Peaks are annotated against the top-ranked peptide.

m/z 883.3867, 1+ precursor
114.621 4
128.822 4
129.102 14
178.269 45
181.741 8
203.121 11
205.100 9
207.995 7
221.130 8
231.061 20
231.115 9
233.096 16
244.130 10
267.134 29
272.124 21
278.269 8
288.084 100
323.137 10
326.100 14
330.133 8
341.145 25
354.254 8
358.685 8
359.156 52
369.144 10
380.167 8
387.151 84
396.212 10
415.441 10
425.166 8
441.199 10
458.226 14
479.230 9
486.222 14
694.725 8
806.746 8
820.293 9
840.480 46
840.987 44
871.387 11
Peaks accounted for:
y2 267.134
b2 231.061
b3 288.084
b4 387.151
b5 486.222
y3-H2O 380.167
y4-H2O 479.230
b4-H2O 369.144
a4 359.156
a5 458.226
internal DGV 272.124
Top candidate: DDGVVMTF
Chance of being right: 98%
Mods: none | Monoisotopic mass: 882.3793 Da | Precursor error: +0.1 ppm | Share of listed intensity explained: 48% | Cleavages seen: 5 of 7 | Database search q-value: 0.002 | Protein: Protein AATF (AATF, Q9NY61) | Position in protein: 205-212 | Measured neutral mass: 882.379 Da | Residues whose order the peaks leave open: T7-F8

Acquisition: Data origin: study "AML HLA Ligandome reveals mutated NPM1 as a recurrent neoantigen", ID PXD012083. The sample under study is from Homo sapiens. Sample conditions: clinical group: acute myeloid leukemia; extract: HLA-bound peptides (immunoprecipitation). Protease digestion: not performed. The technique used to fragment the peptides was HCD.